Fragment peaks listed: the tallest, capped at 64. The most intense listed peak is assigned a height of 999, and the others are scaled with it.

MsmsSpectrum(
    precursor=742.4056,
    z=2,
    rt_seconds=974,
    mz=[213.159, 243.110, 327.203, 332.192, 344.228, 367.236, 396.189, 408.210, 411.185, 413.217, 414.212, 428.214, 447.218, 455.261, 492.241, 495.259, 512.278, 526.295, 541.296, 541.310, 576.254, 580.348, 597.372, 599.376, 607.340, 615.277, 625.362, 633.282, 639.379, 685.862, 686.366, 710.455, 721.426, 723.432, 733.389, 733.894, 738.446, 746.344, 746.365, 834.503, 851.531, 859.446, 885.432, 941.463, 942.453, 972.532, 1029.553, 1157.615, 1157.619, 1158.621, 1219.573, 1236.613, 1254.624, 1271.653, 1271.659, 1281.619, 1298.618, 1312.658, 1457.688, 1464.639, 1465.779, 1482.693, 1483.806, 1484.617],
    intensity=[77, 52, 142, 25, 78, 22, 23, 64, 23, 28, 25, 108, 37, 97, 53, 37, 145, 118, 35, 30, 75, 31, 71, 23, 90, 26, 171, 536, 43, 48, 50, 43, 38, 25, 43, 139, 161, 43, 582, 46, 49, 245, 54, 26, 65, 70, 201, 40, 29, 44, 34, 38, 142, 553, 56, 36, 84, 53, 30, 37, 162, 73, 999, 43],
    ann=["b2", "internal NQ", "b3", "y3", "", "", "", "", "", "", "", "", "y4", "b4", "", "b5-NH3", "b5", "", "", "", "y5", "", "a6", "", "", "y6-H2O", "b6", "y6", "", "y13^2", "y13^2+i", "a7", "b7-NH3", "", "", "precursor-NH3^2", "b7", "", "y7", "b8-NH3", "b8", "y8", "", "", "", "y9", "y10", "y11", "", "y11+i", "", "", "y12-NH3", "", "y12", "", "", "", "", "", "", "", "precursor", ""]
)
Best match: LVNQGLILGEDGQK - 0.99
Calculated mass: 1482.8042 Da
Precursor mass error: -5.1 ppm
Matched intensity: 67%
Cleavages seen: 11 of 13
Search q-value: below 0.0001
Protein: Leucine--tRNA ligase (leuS, B2UM29)
Location: 602-615
Protein's organism: Akkermansia muciniphila
Neutral mass: 1482.797 Da

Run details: The sample was sourced from Akkermansia muciniphila ATCC BAA-835. Conditions of this sample: strain: ATCC BAA-835; treatment: monoculture; medium: BHI base medium; material: cell pellet; time: 24 h. Protease: trypsin. The instrument used was timsTOF Pro.